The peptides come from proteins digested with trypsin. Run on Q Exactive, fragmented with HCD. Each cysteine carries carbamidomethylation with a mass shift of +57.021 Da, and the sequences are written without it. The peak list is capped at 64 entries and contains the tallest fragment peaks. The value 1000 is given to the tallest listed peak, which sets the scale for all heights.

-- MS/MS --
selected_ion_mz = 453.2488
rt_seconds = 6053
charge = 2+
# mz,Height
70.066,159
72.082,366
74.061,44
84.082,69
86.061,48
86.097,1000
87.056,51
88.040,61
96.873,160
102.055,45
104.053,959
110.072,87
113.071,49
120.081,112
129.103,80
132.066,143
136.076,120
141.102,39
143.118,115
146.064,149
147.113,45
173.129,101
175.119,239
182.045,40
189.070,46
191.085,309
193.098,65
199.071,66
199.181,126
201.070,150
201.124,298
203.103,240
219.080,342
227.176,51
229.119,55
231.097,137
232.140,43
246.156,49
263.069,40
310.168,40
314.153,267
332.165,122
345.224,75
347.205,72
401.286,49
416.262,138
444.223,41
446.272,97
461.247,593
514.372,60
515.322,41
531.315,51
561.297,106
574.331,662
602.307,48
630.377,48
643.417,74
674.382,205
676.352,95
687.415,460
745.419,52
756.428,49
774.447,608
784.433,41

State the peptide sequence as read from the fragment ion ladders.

The uncharged mass of the precursor at m/z 453.2488 (2+) is 904.483 Da.

Beginning at water plus a proton (19.018), read the y ions from the C-terminus:
y1 175.119: +156.101 = R
y2 246.156: +71.037 = A
y3 347.205: +101.049 = T
y4 461.247: +114.042 = N
y5 574.331: +113.084 = L/I
y6 687.415: +113.084 = L/I
y7 774.447: +87.032 = S
From the last y ion to the whole peptide (MH+): 131.04 = M

The b-ion series, read from the N-terminus, with a start of 1.007 (one proton):
b2 219.080: +218.073 = tentatively A + M(+15.99), or M + S, order unknown
b3 332.165: +113.085 = L/I

Matched to MSLLNTAR, 904.480 Da calc. The masses do not tell L from I, so that choice is not read from the ladders.

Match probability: 99%
Explained peaks: 175.119 (y1), 246.156 (y2), 347.205 (y3), 461.247 (y4), 574.331 (y5), 687.415 (y6), 774.447 (y7), 219.080 (b2), 332.165 (b3), 444.223 (y4-NH3), 201.070 (b2-H2O), 314.153 (b3-H2O), 191.085 (a2), 173.129 (internal-SL-CO), 199.181 (internal-LL-CO), 201.124 (internal-SL), 227.176 (internal-LL), 74.061 (immonium T), 86.097 (immonium L/I), 87.056 (immonium N), 104.053 (immonium M)